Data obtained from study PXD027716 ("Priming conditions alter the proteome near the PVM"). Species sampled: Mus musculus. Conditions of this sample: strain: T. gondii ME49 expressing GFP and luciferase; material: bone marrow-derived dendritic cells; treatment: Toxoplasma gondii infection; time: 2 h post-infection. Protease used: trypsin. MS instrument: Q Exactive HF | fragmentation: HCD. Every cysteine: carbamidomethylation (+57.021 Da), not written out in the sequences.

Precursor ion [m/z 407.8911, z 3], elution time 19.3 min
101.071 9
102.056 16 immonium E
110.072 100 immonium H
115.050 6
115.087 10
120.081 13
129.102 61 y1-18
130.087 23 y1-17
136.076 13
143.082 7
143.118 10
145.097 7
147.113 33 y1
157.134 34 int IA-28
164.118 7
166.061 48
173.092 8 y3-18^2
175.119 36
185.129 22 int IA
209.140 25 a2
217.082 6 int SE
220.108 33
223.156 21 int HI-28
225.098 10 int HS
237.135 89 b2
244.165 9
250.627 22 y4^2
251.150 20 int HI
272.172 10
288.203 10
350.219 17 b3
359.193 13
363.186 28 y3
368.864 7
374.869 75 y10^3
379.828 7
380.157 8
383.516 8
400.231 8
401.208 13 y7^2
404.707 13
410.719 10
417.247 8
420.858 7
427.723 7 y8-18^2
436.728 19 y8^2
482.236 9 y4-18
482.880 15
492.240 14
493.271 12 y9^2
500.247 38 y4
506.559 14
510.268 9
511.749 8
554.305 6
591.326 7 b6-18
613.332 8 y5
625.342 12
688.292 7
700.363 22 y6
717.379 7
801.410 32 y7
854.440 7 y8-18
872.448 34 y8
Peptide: VHIATSLHSEK
Match probability: 99%
Modifications: none
Elemental formula: C53H88N16O17
Calculated mass: 1220.6513 Da
Precursor error: +0.1 ppm
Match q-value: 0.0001
Organism: Mus musculus
Measured neutral mass: 1220.651 Da
Order taken from the database: S9-E10